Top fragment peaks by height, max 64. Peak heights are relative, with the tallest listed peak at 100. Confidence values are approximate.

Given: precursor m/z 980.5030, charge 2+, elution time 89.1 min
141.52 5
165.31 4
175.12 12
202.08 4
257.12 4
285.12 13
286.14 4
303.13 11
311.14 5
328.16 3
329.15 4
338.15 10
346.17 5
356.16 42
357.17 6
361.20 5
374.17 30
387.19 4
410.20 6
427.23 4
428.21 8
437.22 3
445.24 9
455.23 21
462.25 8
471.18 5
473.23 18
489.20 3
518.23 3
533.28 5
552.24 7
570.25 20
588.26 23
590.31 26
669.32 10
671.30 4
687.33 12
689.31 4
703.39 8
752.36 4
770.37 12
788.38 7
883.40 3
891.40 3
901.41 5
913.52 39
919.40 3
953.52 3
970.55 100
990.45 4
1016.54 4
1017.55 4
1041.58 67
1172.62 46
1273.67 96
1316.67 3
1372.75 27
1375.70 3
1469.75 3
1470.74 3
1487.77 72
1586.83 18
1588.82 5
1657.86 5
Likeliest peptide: SGGTAVDVTMAGPLLGATWR - 99%
Mods: none
Neutral mass: 1958.991 Da
Order not shown by the fragments: S1-G3, P13-L14
Assignments:
mz,ion
175.12,y1
202.08,b3
285.12,b4-H2O
286.14,int. AVD
303.13,b4
346.17,a5
356.16,b5-H2O
361.20,y2
374.17,b5
387.19,int. TAVD
445.24,a6
455.23,b6-H2O
462.25,y3
473.23,b6
533.28,y4
570.25,b7-H2O
588.26,b7
590.31,y5
669.32,b8-H2O
687.33,b8
703.39,y6
770.37,b9-H2O
788.38,b9
901.41,b10-H2O
913.52,y8
953.52,y9-NH3
970.55,y9
990.45,b11
1041.58,y10
1172.62,y11
1273.67,y12
1372.75,y13
1469.75,y14-H2O
1470.74,y14-NH3
1487.77,y14
1586.83,y15
1657.86,y16

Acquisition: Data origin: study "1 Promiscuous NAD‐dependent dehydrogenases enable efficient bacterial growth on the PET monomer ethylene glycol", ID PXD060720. Sample species: Paracoccus denitrificans SD1. Proteins were cut into peptides with trypsin. Tandem mass spectra were obtained on Orbitrap Exploris 480 by means of HCD fragmentation.